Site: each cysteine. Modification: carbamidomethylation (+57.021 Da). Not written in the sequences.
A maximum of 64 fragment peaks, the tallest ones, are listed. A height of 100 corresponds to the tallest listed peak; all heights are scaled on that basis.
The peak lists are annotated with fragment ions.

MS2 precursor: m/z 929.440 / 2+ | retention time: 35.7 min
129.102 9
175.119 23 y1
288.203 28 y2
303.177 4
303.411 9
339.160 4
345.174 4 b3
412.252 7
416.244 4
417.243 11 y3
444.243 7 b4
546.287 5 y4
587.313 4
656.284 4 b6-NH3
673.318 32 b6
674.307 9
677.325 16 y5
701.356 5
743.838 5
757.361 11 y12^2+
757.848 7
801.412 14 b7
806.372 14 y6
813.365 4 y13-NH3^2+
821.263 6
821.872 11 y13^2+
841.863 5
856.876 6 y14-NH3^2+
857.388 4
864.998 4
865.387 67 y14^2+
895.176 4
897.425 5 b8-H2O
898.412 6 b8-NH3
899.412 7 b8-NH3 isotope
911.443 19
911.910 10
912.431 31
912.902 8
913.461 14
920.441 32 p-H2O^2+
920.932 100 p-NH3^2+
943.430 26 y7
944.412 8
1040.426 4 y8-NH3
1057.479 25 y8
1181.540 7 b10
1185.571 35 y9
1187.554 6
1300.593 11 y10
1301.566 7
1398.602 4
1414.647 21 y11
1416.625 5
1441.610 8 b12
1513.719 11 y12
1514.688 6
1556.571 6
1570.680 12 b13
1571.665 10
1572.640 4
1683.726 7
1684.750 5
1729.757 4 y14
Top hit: KSEVNDKNHEMEEIR
Match probability: 99%
PTMs: none; Bonds covered: 14 of 14; Precursor neutral mass: 1856.865 Da; Order not fixed by the main ion series: none

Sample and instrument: The sample was taken from Homo sapiens. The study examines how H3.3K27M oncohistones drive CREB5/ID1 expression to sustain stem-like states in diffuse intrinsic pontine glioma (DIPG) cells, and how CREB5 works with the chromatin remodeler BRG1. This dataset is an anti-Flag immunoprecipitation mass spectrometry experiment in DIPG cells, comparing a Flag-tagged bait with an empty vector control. The proteins had been digested by trypsin. The measurements used Q Exactive HF as the mass spectrometer and HCD for fragmentation.